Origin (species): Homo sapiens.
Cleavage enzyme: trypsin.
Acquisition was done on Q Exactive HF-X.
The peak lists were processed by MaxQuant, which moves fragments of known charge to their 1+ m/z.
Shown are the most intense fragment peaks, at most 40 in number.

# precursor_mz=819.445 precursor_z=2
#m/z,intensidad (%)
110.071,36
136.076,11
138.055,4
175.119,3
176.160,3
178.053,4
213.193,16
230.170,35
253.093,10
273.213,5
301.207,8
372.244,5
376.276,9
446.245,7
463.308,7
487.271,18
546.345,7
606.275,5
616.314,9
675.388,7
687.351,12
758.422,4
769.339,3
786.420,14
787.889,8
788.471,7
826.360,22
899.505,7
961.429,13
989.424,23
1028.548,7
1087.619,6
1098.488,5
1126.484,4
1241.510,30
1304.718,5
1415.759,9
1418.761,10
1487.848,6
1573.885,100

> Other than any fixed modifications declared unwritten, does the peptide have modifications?
Yes. Reportable: a TMT 6/10/11-plex tag on the N-terminus, oxidation on M9 and a TMT 6/10/11-plex tag on K11.

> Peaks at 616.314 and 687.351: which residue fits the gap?
The difference is 71.037, which corresponds to alanine (A), residue mass 71.037.

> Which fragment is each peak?
376.276 [y1 +K(+229.16)], 463.308 [y2 +S], 301.207 [b1 +(+229.16)-A], 372.244 [b2 +A], 487.271 [b3 +D], 616.314 [b4 +E], 687.351 [b5 +A], 786.420 [b6 +V], 899.505 [b7 +I], 1028.548 [b8 +E], 546.345 [y3-CH4SO], 675.388 [y4-CH4SO], 788.471 [y5-CH4SO], 1087.619 [y8-CH4SO], 273.213 [a1], 758.422 [a6], 230.170 [intact tag]

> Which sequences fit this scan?
(+229.16)-AADEAVIEM(+15.99)SK(+229.16) (confidence 99%)

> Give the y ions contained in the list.
y1 and y2.

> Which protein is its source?
Calcium-activated chloride channel regulator 4 (CLCA4, Q14CN2), residues 441 to 451.